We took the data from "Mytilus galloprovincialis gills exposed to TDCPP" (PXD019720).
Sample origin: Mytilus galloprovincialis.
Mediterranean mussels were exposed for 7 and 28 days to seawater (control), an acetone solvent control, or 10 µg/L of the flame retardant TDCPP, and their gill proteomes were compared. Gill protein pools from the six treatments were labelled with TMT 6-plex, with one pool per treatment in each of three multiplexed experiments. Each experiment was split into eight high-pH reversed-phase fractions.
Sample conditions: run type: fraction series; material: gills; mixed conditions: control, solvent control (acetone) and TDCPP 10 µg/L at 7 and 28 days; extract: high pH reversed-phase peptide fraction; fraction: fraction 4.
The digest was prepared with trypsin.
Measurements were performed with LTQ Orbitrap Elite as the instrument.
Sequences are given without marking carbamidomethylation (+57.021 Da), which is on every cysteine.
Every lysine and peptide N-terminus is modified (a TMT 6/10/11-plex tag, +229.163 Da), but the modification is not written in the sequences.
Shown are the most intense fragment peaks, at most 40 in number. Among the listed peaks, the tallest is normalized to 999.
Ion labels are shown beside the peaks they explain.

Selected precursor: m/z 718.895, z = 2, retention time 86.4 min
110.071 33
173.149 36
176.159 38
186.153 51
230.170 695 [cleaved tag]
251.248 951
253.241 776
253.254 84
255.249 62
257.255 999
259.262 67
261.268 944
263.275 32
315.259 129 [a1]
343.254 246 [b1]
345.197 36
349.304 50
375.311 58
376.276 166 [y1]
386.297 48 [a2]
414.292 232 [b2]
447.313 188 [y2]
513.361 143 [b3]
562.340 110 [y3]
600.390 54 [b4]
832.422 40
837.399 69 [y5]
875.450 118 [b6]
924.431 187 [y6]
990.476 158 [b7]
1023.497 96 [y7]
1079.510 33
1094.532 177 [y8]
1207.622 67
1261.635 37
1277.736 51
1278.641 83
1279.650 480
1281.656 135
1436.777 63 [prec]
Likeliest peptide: LAVSCDDAK - almost certain, 99%
Mods: only the fixed ones
Chemical formula: C55[13C]8H107N13[15N]2O20S
Theoretical neutral mass: 1435.7747 Da
Share of listed intensity explained: 36%
Cleavages seen: 7 of 8
Protein: Coronin (MGAL_10B069453, A0A8B6CM73)
Residues: 602-610
Protein's organism: Mytilus galloprovincialis
Observed mass: 1435.775 Da